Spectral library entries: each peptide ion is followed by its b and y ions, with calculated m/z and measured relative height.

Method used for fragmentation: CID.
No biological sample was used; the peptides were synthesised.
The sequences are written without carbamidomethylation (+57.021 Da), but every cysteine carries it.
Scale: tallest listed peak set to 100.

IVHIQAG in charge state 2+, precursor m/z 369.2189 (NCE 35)
[
* 147.076:31 "y2"
* 213.160:3 "b2"
* 275.135:6 "y3"
* 296.184:15 "b5++"
* 331.703:100 "b6++"
* 350.219:9 "b3"
* 388.219:3 "y4"
* 463.303:9 "b4"
* 525.278:11 "y5"
* 591.361:83 "b5"
* 624.346:4 "y6"
* 662.398:16 "b6"
]

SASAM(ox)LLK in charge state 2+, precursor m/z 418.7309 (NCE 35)
[
* 147.113:8 "y1"
* 159.076:26 "b2"
* 246.108:3 "b3"
* 260.197:5 "y2"
* 339.696:13 "y6++"
* 373.281:2 "y3"
* 375.215:2 "y7++"
* 520.316:6 "y4"
* 577.265:5 "b6"
* 591.353:10 "y5"
* 678.385:100 "y6"
* 690.349:12 "b7"
]

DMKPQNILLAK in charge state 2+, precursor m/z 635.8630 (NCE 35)
[
* 218.150:2 "y2"
* 331.234:2 "y3"
* 357.666:2 "b6++"
* 375.170:2 "b3"
* 444.318:2 "y4"
* 448.782:6 "y8++"
* 512.829:32 "y9++"
* 557.402:1 "y5"
* 578.350:73 "y10++"
* 671.445:2 "y6"
* 714.324:1 "b6"
* 799.504:2 "y7"
* 827.408:2 "b7"
* 896.556:100 "y8"
* 940.492:3 "b8"
* 1024.651:2 "y9"
* 1053.576:4 "b9"
* 1124.613:4 "b10"
]

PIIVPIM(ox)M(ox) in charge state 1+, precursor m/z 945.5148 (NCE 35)
[
* 313.089:7 "y2"
* 324.228:2 "b3"
* 423.297:3 "b4"
* 520.349:2 "b5"
* 523.225:100 "y4"
* 622.294:15 "y5"
* 633.433:5 "b6"
* 735.378:2 "y6"
* 780.469:9 "b7"
]

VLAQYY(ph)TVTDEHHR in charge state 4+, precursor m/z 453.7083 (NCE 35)
[
* 175.119:6 "y1"
* 213.160:27 "b2"
* 225.122:4 "y3++"
* 231.774:1 "y5+++"
* 265.456:3 "y6+++"
* 284.197:10 "b3"
* 289.643:31 "y4++"
* 298.479:3 "y7+++"
* 312.178:4 "y2"
* 332.162:8 "y8+++"
* 347.157:10 "y5++"
* 397.681:100 "y6++"
* 412.255:44 "b4"
* 413.171:23 "y9+++"
* 447.215:48 "y7++"
* 467.526:28 "y10+++"
* 497.739:71 "y8++"
* 510.212:7 "y11+++"
* 533.891:35 "y12+++"
* 546.571:1 "b13+++"
* 571.586:8 "y13+++"
* 575.319:21 "b5"
* 578.279:3 "y4"
* 619.253:29 "y9++"
* 693.306:9 "y5"
* 700.785:2 "y10++"
* 794.354:2 "y6"
* 818.348:7 "b6"
* 819.353:4 "b13++"
* 919.396:6 "b7"
]

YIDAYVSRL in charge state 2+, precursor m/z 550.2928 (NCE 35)
[
* 277.155:31 "b2"
* 288.203:7 "y2"
* 375.235:28 "y3"
* 392.182:16 "b3"
* 463.219:29 "b4"
* 474.303:42 "y4"
* 484.745:69 "b8++"
* 626.282:16 "b5"
* 637.367:34 "y5"
* 708.404:15 "y6"
* 725.350:14 "b6"
* 812.383:5 "b7"
* 823.431:100 "y7"
* 936.515:1 "y8"
* 968.484:11 "b8"
]

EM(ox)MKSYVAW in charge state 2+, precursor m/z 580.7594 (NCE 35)
[
* 205.097:96 "y1"
* 276.134:100 "y2"
* 277.085:11 "b2"
* 375.203:15 "y3"
* 377.200:11 "y6++"
* 408.126:7 "b3"
* 442.720:2 "y7++"
* 443.196:5 "b7++"
* 478.714:42 "b8++"
* 516.238:13 "y8++"
* 536.221:11 "b4"
* 538.266:13 "y4"
* 623.253:2 "b5"
* 625.298:5 "y5"
* 753.393:15 "y6"
* 786.316:5 "b6"
* 884.433:5 "y7"
* 885.384:38 "b7"
* 956.422:67 "b8"
]

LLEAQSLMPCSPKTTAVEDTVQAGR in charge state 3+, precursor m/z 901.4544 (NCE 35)
[
* 303.178:1 "y3"
* 356.218:3 "b3"
* 427.255:7 "b4"
* 431.236:4 "y4"
* 530.305:4 "y5"
* 555.314:6 "b5"
* 573.791:1 "y11++"
* 624.315:3 "y12++"
* 631.352:10 "y6"
* 642.346:7 "b6"
* 688.362:4 "y13++"
* 728.370:3 "b13++"
* 736.889:9 "y14++"
* 746.379:20 "y7"
* 755.430:14 "b7"
* 778.894:1 "b14++"
* 780.405:11 "y15++"
* 829.418:4 "b15++"
* 860.420:5 "y16++"
* 864.937:5 "b16++"
* 875.422:18 "y8"
* 886.470:20 "b8"
* 908.947:51 "y17++"
* 914.471:1 "b17++"
* 974.490:100 "y9"
* 978.992:2 "b18++"
* 1031.009:44 "y19++"
* 1036.506:3 "b19++"
* 1045.527:13 "y10"
* 1074.525:74 "y20++"
* 1087.029:2 "b20++"
* 1136.564:3 "b21++"
* 1138.554:31 "y21++"
* 1143.554:2 "b10"
* 1146.575:9 "y11"
* 1174.073:41 "y22++"
* 1200.593:3 "b22++"
* 1230.586:7 "b11"
* 1238.594:34 "y23++"
* 1247.623:8 "y12"
* 1472.770:5 "y14"
* 1559.802:2 "y15"
]

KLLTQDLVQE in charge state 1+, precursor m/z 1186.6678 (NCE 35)
[
* 456.318:3 "b4"
* 584.377:6 "b5"
* 699.404:22 "b6"
* 731.357:2 "y6"
* 812.488:24 "b7"
* 832.405:3 "y7"
* 911.556:100 "b8"
* 945.489:2 "y8"
* 1039.615:59 "b9"
* 1058.573:2 "y9"
]

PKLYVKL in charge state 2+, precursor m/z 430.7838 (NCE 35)
[
* 132.102:9 "y1"
* 226.155:39 "b2"
* 260.197:19 "y2"
* 318.210:2 "y5++"
* 339.239:14 "b3"
* 359.265:10 "y3"
* 365.237:100 "b6++"
* 382.257:11 "y6++"
* 502.302:7 "b4"
* 522.329:21 "y4"
* 601.371:44 "b5"
* 635.413:86 "y5"
* 729.466:18 "b6"
* 763.508:9 "y6"
]

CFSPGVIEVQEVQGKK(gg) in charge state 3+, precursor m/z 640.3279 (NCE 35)
[
* 223.640:1 "y3++"
* 261.156:19 "y1"
* 287.669:4 "y4++"
* 308.106:14 "b2"
* 337.203:4 "y5++"
* 389.251:9 "y2"
* 395.138:27 "b3"
* 446.272:55 "y3"
* 465.754:8 "y7++"
* 492.191:4 "b4"
* 515.288:19 "y8++"
* 549.213:7 "b5"
* 574.331:34 "y4"
* 579.809:22 "y9++"
* 648.281:21 "b6"
* 673.399:44 "y5"
* 685.886:5 "y11++"
* 714.396:13 "y12++"
* 761.365:26 "b7"
* 762.923:100 "y13++"
* 802.442:44 "y6"
* 806.439:69 "y14++"
* 829.914:7 "b15++"
* 879.973:11 "y15++"
* 890.408:29 "b8"
* 930.500:20 "y7"
* 989.476:8 "b9"
* 1029.569:6 "y8"
* 1117.535:2 "b10"
* 1158.611:3 "y9"
* 1246.577:6 "b11"
* 1271.695:2 "y10"
* 1345.646:2 "b12"
* 1473.704:1 "b13"
* 1530.726:1 "b14"
]

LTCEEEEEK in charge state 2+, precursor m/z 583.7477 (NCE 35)
[
* 215.139:15 "b2"
* 276.155:8 "y2"
* 375.170:5 "b3"
* 405.198:7 "y3"
* 476.682:88 "y7++"
* 504.212:10 "b4"
* 527.206:36 "y8++"
* 534.241:17 "y4"
* 633.255:7 "b5"
* 663.283:22 "y5"
* 762.297:5 "b6"
* 792.326:32 "y6"
* 891.340:7 "b7"
* 952.356:100 "y7"
* 1020.383:10 "b8"
* 1053.404:15 "y8"
]